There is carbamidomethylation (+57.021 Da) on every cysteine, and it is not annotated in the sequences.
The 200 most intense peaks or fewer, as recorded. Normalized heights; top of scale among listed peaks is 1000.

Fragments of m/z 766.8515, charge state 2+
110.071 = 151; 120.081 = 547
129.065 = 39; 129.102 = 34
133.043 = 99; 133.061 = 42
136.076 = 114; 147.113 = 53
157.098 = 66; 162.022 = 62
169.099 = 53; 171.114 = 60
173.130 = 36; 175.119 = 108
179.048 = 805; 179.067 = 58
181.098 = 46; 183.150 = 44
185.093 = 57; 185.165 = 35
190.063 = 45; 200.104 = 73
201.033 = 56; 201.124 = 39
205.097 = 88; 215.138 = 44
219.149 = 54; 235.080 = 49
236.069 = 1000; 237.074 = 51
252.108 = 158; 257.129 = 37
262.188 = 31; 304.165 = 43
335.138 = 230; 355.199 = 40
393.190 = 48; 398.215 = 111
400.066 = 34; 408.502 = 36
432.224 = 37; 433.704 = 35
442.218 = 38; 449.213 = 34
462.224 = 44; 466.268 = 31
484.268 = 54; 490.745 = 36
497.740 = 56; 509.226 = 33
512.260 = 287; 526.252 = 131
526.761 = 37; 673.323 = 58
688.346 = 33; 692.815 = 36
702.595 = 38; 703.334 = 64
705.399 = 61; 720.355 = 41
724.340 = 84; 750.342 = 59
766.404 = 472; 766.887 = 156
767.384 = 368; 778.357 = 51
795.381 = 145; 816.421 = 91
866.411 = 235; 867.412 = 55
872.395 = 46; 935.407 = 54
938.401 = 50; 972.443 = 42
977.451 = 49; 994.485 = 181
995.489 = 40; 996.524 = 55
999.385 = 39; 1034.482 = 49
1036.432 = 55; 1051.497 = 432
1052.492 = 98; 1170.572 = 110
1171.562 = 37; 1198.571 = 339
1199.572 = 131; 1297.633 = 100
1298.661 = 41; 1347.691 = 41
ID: FLHNPDAAQGFVGC
Match probability: 0.99
PTMs: only the fixed ones; Formula: C68H97N19O20S; Precursor mass error: +0.4 ppm; Bond coverage: 10 of 13; Protein: Methanethiol oxidase (SELENBP1, Q13228); Position in protein: 255-268; Species: Homo sapiens; Neutral mass: 1531.688 Da; Residues whose order the peaks leave open: F1-H3, P5-D6
Annotated peaks: imm H at 110.071, imm F at 120.081, int(VG-CO) at 129.102, imm C(cam) at 133.043, int(VG) at 157.098, y1 at 179.048, int(AQ) at 200.104, int(GF) at 205.097, y2 at 236.069, y2 M+1 at 237.074, int(HN) at 252.108, int(GFV) at 304.165, y3 at 335.138, b3 at 398.215, int(QGFV) at 432.224, b8++ at 433.704, a4 at 484.268, b9++ at 497.740, b4 at 512.260, b10++ at 526.252, b6 at 724.340, a7 at 767.384, b7-NH3 at 778.357, b7 at 795.381, b8 at 866.411, b8 M+1 at 867.412, b9-NH3 at 977.451, b9 at 994.485, b9 M+1 at 995.489, b10-NH3 at 1034.482, b10 at 1051.497, b10 M+1 at 1052.492, a11 at 1170.572, b11 at 1198.571, b11 M+1 at 1199.572, b12 at 1297.633

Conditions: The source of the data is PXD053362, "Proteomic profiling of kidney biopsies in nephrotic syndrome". Source organism: Homo sapiens. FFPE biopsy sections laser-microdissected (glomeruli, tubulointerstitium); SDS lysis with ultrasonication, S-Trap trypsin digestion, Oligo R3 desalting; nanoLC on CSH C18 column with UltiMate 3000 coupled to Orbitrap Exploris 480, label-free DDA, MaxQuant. Protease for the digest: trypsin. Note that the data were acquired on Orbitrap Exploris 480 with HCD fragmentation.